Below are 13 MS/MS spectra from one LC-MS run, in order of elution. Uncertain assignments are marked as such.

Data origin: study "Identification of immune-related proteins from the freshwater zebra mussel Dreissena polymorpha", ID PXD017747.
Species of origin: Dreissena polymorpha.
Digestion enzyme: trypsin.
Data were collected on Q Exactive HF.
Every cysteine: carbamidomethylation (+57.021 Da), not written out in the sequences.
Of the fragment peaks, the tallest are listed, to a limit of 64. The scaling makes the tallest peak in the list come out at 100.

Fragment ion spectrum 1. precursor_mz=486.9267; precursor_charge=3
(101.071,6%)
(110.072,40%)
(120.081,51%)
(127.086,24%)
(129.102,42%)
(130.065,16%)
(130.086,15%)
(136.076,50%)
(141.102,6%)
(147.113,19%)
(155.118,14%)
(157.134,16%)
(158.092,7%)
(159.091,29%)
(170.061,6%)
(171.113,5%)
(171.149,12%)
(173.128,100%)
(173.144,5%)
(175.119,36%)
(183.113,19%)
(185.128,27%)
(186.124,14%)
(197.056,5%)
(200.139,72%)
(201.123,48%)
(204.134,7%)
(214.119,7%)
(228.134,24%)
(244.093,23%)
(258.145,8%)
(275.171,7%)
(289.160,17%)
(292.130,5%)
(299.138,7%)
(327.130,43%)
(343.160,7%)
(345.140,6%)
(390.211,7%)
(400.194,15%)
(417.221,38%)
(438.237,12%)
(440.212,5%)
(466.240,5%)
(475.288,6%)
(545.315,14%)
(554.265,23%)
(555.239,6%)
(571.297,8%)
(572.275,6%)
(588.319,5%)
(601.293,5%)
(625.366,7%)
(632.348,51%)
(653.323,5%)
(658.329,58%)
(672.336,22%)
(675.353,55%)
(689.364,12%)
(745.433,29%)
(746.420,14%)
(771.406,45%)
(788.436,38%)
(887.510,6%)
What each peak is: y1 +R 175.12 | y2 +N 289.16 | y3 +Q 417.22 | y4 +K[+43.0058] 588.32 | y5 +S 675.35 | y6 +I 788.44 | y7 +V 887.51 | b2 +NL 228.13 | b3 +D 343.16 | b5 +QT 572.28 | y1-NH3 158.09 | y3-NH3 400.19 | y4-NH3 571.30 | y5-NH3 658.33 | y6-NH3 771.41 | b5-H2O 554.27 | b5-NH3 555.24 | b6-H2O 653.32 | a2 200.14 | internal DQT-H2O 327.13 | internal DQT 345.14 | immonium Q 101.07
Potential peptides:
1. NLDQTVISK[+43.0058]QNR, fairly confident
Theoretical neutral mass: 1457.7587 Da | Bonds covered: 9 of 11 | Neutral mass: 1457.758 Da

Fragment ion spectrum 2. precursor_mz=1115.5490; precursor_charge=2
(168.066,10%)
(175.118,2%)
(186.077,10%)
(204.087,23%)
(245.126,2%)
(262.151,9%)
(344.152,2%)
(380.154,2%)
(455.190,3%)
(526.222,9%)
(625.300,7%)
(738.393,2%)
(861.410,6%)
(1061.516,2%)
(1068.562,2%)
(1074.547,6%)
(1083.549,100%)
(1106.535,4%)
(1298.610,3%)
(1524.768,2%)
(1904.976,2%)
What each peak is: y1 +R 175.12 | y2 +S 262.15 | y8 861.41 | b3 +QTN 344.15 | b4 +Q[-17.0265] 455.19 | b5 +A 526.22 | b6 +V 625.30 | y2-NH3 245.13 | p-CH4SO++ 1083.55 | p-H2O++ 1106.54
Potential peptides:
1. QTNQ[-17.0265]AVLISM[+15.9949]QRPGSQTESR, doubtful
2. QTN[-17.0265]QAVLISM[+15.9949]QRPGSQTESR, doubtful
Neutral mass: 2229.083 Da

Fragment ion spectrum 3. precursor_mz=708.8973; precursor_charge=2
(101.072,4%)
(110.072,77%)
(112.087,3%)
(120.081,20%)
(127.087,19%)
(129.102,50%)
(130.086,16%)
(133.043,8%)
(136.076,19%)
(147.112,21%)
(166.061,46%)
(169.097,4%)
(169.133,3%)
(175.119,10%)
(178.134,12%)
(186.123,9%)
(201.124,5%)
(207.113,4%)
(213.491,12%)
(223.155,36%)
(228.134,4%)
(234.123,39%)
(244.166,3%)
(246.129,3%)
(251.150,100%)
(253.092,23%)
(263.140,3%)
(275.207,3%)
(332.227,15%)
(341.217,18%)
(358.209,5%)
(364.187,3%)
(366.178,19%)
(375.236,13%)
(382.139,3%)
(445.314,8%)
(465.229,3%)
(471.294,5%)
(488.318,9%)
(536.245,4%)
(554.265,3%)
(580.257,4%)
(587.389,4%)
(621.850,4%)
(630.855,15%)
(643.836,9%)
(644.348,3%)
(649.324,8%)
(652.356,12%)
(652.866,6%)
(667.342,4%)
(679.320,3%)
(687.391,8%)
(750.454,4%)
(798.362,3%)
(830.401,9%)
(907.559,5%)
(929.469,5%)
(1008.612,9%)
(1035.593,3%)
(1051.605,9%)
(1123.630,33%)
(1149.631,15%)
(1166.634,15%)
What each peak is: y1 +K 147.11 | y3 +GK[+43.0058] 375.24 | y4 +L 488.32 | y5 +V 587.39 | y6 +Y 750.45 | y9 +TSI 1051.61 | y10 +D 1166.63 | y11++ +H 652.36 | b2 +LH 251.15 | b3 +D 366.18 | b5 +TS 554.27 | b6 +I 667.34 | b7 +Y 830.40 | b8 +V 929.47 | y1-H2O 129.10 | y1-NH3 130.09 | y3-NH3 358.21 | y4-NH3 471.29 | y10-NH3 1149.63 | y11-NH3++ 643.84 | b5-H2O 536.25 | b6-H2O 649.32 | a2 223.16 | internal SI 201.12 | internal HD 253.09 | internal YV 263.14 | internal SIY 364.19 | immonium H 110.07 | immonium Y 136.08
Potential peptides:
1. LHDTSIYVLGK[+43.0058]K, fairly confident
Theoretical neutral mass: 1415.7773 Da | Bonds covered: 9 of 11 | Neutral mass: 1415.780 Da

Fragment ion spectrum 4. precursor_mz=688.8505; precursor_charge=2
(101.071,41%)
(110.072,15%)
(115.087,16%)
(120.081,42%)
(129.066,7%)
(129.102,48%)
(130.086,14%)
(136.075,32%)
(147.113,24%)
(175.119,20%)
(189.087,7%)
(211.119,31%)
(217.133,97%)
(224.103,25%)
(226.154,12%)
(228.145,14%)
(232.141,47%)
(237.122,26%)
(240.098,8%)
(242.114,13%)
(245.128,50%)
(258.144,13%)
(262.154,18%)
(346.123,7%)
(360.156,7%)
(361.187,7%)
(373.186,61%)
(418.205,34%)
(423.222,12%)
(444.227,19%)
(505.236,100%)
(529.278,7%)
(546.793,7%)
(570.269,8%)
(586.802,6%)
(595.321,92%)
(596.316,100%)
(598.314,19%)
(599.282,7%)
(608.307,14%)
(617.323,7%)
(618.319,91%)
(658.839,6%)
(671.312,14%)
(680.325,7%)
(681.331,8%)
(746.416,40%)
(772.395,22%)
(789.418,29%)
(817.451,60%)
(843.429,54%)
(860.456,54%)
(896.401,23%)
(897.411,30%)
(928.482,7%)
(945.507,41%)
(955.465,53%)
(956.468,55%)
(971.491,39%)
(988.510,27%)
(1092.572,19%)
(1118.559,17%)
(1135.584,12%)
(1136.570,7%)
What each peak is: y1 +R 175.12 | y2 +G 232.14 | y3 +E 361.19 | y4 +G 418.21 | y5 +S 505.24 | y6 +I 618.32 | y7 +K[+43.0058] 789.42 | y8 +A 860.46 | y9 +Q 988.51 | y10 +F 1135.58 | b3 +GSP 242.11 | y7-NH3 772.40 | y8-NH3 843.43 | y9-NH3 971.49 | y10-NH3 1118.56 | y11-NH3++ 608.31 | b3-H2O 224.10 | b6-H2O 570.27 | internal ISG 258.14 | internal PFQ 373.19 | internal PFQA 444.23 | immonium Q 101.07 | immonium F 120.08
Potential peptides:
1. GSPFQAK[+43.0058]ISGEGR, fairly confident
Theoretical neutral mass: 1375.6844 Da | Bonds covered: 10 of 12 | Neutral mass: 1375.686 Da

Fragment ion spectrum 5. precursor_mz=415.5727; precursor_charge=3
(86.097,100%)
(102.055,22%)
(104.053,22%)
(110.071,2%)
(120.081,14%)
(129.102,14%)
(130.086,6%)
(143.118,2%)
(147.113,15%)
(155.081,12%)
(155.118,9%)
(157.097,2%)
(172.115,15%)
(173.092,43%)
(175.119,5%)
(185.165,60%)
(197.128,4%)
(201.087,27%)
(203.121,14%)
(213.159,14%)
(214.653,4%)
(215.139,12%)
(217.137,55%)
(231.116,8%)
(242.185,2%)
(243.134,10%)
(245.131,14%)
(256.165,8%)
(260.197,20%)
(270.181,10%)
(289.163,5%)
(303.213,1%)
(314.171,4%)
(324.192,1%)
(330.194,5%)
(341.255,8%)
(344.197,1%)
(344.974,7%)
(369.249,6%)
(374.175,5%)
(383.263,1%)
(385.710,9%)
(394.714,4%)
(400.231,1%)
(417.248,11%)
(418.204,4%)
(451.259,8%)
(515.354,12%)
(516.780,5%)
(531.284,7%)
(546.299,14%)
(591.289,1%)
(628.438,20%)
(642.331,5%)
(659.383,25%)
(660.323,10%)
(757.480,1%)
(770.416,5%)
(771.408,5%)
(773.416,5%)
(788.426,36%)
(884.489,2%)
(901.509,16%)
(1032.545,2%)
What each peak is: nothing assigned
Potential peptides: no peptide assigned
Neutral mass: 1243.696 Da

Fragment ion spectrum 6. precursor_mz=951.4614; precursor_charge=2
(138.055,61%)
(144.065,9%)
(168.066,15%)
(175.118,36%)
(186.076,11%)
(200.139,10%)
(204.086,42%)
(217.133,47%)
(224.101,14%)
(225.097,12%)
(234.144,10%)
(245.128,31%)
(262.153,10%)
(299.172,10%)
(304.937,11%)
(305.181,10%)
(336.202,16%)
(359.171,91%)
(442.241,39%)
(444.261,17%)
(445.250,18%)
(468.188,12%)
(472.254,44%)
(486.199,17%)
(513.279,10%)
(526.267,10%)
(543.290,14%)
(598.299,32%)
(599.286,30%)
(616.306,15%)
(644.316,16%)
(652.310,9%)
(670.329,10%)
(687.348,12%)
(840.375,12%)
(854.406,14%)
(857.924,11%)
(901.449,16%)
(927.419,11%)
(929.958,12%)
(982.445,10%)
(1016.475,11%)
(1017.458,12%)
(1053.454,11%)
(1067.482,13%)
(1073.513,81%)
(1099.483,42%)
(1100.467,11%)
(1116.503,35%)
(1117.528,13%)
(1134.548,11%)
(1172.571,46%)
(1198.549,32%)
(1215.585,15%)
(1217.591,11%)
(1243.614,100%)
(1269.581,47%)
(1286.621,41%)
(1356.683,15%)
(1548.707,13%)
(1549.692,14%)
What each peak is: nothing assigned
Potential peptides: no reliable match
Neutral mass: 1900.908 Da

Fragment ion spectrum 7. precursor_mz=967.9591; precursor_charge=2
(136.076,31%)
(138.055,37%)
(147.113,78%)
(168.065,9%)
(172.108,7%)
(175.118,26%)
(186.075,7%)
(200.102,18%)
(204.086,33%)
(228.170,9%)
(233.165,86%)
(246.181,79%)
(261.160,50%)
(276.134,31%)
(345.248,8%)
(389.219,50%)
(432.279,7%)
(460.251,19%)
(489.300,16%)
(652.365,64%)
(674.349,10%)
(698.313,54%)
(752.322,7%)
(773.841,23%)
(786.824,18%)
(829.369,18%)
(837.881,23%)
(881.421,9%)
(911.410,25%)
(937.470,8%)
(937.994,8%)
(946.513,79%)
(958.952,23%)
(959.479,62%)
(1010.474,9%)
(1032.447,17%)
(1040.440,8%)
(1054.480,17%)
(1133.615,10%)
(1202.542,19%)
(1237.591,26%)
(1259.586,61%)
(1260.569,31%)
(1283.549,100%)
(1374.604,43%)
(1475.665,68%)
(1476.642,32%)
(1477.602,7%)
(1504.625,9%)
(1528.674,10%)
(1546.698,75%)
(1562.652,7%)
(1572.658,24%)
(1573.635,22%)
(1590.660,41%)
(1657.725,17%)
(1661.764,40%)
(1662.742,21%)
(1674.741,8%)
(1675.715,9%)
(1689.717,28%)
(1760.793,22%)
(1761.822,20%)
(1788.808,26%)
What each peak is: y1 +K 147.11 | y2 +V 246.18 | y3 +V 345.25 | y4 +S 432.28 | y5 +G 489.30 | y6 +Y 652.37 | y8 +ND 881.42 | y9 +E 1010.47 | y12 +GGI 1237.59 | y13 +D[+21.9819] 1374.60 | y14 +T 1475.67 | y15 +A 1546.70 | y15++ 773.84 | y16 +Q 1674.74 | y16++ 837.88 | y17++ +F 911.41 | b2 +IF 261.16 | b3 +Q 389.22 | b4 +A 460.25 | b6 +TD[+21.9819] 698.31 | b10 1054.48 | b12 +ND 1283.55 | b15 +YGS 1590.66 | b16 +V 1689.72 | b17 +V 1788.81 | y2-H2O 228.17 | y15-H2O 1528.67 | y16-NH3 1657.73 | y16-NH3++ 829.37 | b15-H2O 1572.66 | b15-NH3 1573.64 | a2 233.17 | a17 1760.79 | p-H2O++ 958.95 | internal QA-CO 172.11 | internal QA 200.10 | internal FQ 276.13 | immonium Y 136.08
Potential peptides:
1. IFQATDGGIENDYGSVVK and a sodium ion in place of a proton (+21.982 Da), position not fixed by the fragments, fairly confident
Neutral mass: 1933.904 Da

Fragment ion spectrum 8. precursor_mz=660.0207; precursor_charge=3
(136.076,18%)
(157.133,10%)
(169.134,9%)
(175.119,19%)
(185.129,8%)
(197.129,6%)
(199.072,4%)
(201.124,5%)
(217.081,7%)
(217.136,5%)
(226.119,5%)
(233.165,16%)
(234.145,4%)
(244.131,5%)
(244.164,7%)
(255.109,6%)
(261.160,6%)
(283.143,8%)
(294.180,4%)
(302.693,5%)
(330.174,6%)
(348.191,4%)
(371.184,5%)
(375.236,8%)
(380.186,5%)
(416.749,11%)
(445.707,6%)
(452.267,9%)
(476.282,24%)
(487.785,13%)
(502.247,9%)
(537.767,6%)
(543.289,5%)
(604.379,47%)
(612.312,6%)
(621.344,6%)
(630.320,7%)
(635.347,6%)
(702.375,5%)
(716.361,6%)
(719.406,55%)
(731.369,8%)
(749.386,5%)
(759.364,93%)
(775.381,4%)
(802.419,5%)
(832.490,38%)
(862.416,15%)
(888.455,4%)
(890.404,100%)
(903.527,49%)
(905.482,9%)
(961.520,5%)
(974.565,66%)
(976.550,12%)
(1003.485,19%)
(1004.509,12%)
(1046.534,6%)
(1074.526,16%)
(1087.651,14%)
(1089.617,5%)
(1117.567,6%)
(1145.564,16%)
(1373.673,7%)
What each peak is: y1 +R 175.12 | y3 +SL 375.24 | y4 +T 476.28 | y5 +K 604.38 | y5++ 302.69 | y6 +N[+0.9840] 719.41 | y7 +L 832.49 | y7++ 416.75 | y8 +A 903.53 | y8++ 452.27 | y9 +A 974.57 | y9++ 487.79 | y10 +I 1087.65 | y17+++ 621.34 | b5 543.29 | b6 +S 630.32 | b7 +E 759.36 | b7++ 380.19 | b8 +M 890.40 | b8++ 445.71 | b9 +I 1003.49 | b9++ 502.25 | b10 +A 1074.53 | b10++ 537.77 | b11 +A 1145.56 | b13 +LN[+0.9840] 1373.67 | y5-NH3++ 294.18 | y6-NH3 702.38 | b2-NH3 255.11 | b6-H2O 612.31 | b7-H2O++ 371.18 | a7 731.37 | a10 1046.53 | a11 1117.57 | internal IA-CO 157.13 | internal IA 185.13 | internal SE-H2O 199.07 | internal LS 201.12 | internal SE 217.08 | internal N[+0.9840]K 244.13
Potential peptides:
1. DRLSASEMIAALN[+0.9840]KTSLR selected as M+1, fairly confident
Theoretical neutral mass: 1976.0361 Da | Bonds covered: 13 of 17 | Neutral mass: 1977.040 Da (M+1 peak)

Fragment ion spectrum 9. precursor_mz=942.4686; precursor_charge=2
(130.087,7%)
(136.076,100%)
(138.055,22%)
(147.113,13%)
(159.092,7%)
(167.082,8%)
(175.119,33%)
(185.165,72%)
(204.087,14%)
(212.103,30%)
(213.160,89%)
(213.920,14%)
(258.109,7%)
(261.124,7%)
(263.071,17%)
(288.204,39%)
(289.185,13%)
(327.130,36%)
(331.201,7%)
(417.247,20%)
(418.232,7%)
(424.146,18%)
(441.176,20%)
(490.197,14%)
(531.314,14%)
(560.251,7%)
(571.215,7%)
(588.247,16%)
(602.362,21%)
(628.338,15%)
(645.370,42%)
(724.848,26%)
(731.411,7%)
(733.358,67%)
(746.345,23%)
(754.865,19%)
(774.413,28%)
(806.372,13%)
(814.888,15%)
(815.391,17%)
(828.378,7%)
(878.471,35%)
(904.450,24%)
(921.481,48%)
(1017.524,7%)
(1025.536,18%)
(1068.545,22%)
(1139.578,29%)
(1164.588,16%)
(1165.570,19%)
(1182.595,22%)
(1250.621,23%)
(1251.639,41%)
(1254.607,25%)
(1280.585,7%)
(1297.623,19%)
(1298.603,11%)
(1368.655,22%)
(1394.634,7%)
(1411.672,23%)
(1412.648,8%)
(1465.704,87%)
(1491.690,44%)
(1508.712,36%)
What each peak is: y1 +R 175.12 | y2 +L 288.20 | y3 +E 417.25 | y5 +GK[+43.0058] 645.37 | y6 +E 774.41 | y7 +F 921.48 | y8 +F 1068.55 | y9 +N 1182.60 | y10 +D 1297.62 | y11 +N 1411.67 | y12 +P 1508.71 | y12++ 754.87 | b2 +VL 213.16 | y5-NH3 628.34 | y7-NH3 904.45 | y9-H2O 1164.59 | y9-NH3 1165.57 | y10-NH3 1280.59 | y11-NH3 1394.63 | y12-NH3 1491.69 | y12-NH3++ 746.35 | a2 185.17 | internal PN 212.10 | internal YP 261.12 | internal PND 327.13 | internal PNDN 441.18 | internal YPND 490.20 | internal PNDNF 588.25 | immonium Y 136.08
Potential peptides:
1. VLYPNDNFFEGK[+43.0058]ELR, fairly confident
Theoretical neutral mass: 1882.9214 Da | Bonds covered: 12 of 14 | Neutral mass: 1882.923 Da

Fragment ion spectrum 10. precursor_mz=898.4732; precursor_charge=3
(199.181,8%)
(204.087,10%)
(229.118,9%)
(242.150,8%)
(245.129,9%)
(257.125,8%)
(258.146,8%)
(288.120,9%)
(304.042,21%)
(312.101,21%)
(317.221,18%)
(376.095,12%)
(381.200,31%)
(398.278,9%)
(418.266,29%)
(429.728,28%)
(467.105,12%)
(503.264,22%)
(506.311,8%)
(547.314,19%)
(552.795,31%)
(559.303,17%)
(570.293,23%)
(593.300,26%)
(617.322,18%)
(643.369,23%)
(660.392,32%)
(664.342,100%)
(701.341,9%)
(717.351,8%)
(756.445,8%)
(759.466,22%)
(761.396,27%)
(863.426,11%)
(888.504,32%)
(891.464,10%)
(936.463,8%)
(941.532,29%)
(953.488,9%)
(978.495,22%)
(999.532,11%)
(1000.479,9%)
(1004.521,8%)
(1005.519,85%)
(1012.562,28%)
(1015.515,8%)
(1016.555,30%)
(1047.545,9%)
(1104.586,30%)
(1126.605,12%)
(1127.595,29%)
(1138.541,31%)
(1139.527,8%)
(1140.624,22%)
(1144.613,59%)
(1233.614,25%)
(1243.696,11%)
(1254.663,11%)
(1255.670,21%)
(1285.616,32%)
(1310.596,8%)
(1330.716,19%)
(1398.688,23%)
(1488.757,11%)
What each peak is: y4 506.31 | y5 +H 643.37 | y6 +L 756.45 | y8 +GQ 941.53 | y9 +A 1012.56 | y11 +GA 1140.62 | y12 +N[+0.9840] 1255.67 | y21++ 1104.59 | b3 +GLS 258.15 | b10 1004.52
Potential peptides:
1. GLSIDKAATFTVSFN[+0.9840]GAAGQLHAFIR, leaning
2. GLSIDKAATFTVSFNGAAGQLHAFIR selected as M+1, doubtful
Neutral mass: 2692.398 Da

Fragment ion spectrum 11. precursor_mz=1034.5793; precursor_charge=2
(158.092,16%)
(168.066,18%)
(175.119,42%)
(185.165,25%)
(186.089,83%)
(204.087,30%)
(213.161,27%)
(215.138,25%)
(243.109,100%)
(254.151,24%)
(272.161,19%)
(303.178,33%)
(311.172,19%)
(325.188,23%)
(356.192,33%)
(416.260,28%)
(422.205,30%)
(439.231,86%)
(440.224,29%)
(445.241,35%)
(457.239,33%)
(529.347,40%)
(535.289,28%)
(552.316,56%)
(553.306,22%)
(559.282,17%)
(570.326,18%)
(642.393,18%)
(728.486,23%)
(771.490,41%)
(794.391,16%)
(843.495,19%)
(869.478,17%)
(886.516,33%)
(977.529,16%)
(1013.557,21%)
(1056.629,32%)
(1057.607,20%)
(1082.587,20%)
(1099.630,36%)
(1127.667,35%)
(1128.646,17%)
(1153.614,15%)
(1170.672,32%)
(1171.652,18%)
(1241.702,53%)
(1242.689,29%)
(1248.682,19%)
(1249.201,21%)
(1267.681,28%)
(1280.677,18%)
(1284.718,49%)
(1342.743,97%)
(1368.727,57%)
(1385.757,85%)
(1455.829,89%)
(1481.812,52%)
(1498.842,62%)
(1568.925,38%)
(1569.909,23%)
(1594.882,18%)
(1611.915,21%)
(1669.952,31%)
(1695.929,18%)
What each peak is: y1 +R 175.12 | y2 +Q 303.18 | y3 +I 416.26 | y4 +L 529.35 | y6 +AK[+43.0058] 771.49 | y7 +D 886.52 | y9 +NV 1099.63 | y10 +A 1170.67 | y11 +N 1284.72 | y12 +T 1385.76 | y13 +L 1498.84 | y14 +I 1611.92 | b2 +NA 186.09 | b3 +G 243.11 | b4 +L 356.19 | b5 +T 457.24 | b6 +I 570.33 | b14 1368.73 | y7-NH3 869.48 | y9-NH3 1082.59 | y11-NH3 1267.68 | y13-NH3 1481.81 | y14-NH3 1594.88 | y15-NH3 1695.93 | b5-H2O 439.23 | b6-H2O 552.32 | b6-NH3 553.31 | a2 158.09 | internal LT 215.14 | internal GLT-H2O 254.15 | internal GLT 272.16
Potential peptides:
1. NAGLTILTNANVDAK[+43.0058]LIQR, fairly confident
Theoretical neutral mass: 2067.1437 Da | Bonds covered: 16 of 18 | Neutral mass: 2067.144 Da

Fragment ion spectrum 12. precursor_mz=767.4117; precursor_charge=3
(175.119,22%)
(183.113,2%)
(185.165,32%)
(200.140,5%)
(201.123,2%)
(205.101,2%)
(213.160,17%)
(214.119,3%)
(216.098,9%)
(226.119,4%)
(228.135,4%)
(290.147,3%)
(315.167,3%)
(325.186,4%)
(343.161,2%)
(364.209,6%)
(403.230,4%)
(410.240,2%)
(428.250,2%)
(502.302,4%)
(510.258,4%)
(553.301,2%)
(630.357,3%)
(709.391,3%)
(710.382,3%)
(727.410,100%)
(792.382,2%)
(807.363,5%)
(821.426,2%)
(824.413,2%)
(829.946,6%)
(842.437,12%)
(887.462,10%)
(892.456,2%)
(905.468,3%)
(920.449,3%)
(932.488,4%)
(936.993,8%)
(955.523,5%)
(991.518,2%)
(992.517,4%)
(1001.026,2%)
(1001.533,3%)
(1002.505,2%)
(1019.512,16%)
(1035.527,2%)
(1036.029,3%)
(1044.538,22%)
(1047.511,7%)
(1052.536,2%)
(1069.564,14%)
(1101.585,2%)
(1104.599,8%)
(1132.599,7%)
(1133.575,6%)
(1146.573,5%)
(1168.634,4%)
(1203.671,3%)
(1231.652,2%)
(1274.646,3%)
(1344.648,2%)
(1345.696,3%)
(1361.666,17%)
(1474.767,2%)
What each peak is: nothing assigned
Potential peptides: no reliable match
Neutral mass: 2299.213 Da

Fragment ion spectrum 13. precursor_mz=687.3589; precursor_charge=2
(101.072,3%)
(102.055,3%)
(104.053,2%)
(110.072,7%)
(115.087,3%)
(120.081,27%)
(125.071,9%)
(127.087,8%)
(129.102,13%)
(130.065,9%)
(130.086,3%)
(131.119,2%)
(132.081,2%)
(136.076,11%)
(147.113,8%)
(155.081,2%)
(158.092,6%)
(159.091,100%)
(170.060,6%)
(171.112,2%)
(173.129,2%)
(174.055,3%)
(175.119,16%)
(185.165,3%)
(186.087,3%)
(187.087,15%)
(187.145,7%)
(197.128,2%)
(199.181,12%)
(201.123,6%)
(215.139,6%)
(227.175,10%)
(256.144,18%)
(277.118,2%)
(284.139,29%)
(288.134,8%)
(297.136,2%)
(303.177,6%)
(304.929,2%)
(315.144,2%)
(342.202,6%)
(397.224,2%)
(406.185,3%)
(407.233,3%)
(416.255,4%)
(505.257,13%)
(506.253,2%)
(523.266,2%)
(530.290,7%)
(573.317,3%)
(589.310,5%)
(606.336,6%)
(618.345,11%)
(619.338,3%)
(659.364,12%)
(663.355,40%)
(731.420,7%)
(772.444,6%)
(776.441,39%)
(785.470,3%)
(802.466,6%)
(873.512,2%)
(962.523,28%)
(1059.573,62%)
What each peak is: y1 +R 175.12 | y3 +GA 303.18 | y5 +W[+3.9949]I 606.34 | y6 +G 663.36 | y7 +I 776.44 | y8 +W 962.52 | y9 +P 1059.57 | y9++ 530.29 | b3 +GAW 315.14 | y1-NH3 158.09 | y5-NH3 589.31 | b3-H2O 297.14 | a2 101.07 | internal IG 171.11 | internal WP-CO 256.14 | internal WP 284.14 | internal PWI 397.22 | immonium W 159.09
Potential peptides:
1. GAWPWIGW[+3.9949]IGAR, fairly confident
Theoretical neutral mass: 1372.7040 Da | Bonds covered: 7 of 11 | Neutral mass: 1372.703 Da